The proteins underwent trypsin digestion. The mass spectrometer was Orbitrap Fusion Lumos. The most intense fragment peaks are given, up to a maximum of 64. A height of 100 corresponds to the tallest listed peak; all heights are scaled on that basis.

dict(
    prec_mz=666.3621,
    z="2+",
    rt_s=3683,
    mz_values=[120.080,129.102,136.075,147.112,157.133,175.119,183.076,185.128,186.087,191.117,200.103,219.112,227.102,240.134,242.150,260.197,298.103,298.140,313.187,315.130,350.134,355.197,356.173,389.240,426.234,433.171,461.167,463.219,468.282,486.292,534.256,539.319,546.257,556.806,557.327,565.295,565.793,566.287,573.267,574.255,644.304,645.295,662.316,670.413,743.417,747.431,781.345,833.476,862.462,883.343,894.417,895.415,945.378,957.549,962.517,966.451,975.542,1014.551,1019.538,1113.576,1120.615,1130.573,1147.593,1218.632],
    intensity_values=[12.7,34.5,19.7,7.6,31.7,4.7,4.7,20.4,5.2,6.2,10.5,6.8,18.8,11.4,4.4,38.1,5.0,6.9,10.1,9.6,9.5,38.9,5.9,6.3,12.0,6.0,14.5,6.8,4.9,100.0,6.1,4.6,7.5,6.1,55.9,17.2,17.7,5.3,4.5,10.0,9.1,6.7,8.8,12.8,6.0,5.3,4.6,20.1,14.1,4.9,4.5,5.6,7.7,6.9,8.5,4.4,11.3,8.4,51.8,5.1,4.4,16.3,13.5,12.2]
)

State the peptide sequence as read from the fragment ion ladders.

The precursor ion (m/z 666.3621, charge 2+) has a neutral mass of 1330.710 Da.

We read the y series from the C-terminus, starting from water plus a proton (19.018):
y2 260.197: +241.179 = perhaps K + L/I (order unknown)
y3 389.240: +129.043 = E
y4 486.292: +97.052 = P
y5 557.327: +71.035 = A
y6 670.413: +113.086 = L/I
y7 833.476: +163.063 = Y
y8 962.517: +129.041 = E
y9 1019.538: +57.021 = G
y10 1147.593: +128.055 = Q
y11 1218.632: +71.039 = A
Difference between MH+ and the last y ion: 113.08 = L/I

For the b series, read from the N-terminus and start from a proton (1.007):
b2 185.128: +184.121 = perhaps A + L/I (order unknown)
b3 313.187: +128.059 = Q
b ion 662.316: +349.129 = perhaps W + Y (order unknown)

From these steps alone: LAQGEYLAPE{241.179}. L is written for L/I.

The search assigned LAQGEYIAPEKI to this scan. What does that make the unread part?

241.179 Da is KI, whose residues add up to 241.179.
Total: 1330.713 Da calculated, 1330.710 Da from the precursor.

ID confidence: 99%
Marked peaks:
486.292: y4
557.327: y5
1019.538: y9
355.197: internal PEK
260.197: y2
157.133: a2
185.128: b2
833.476: y7
136.075: imm(Y)
227.102: internal PE
565.793: y10-NH3++
565.295: y10-H2O++
1130.573: y10-NH3
1147.593: y10
670.413: y6
1218.632: y11
426.234: internal APEK
200.103: internal AQ
313.187: b3
315.130: internal QGE
350.134: internal GEY
644.304: b6-H2O
662.316: b6
962.517: y8
298.140: internal APE
463.219: internal GEYI
645.295: b6-NH3
389.240: y3
186.087: internal QG
468.282: y4-H2O
539.319: y5-H2O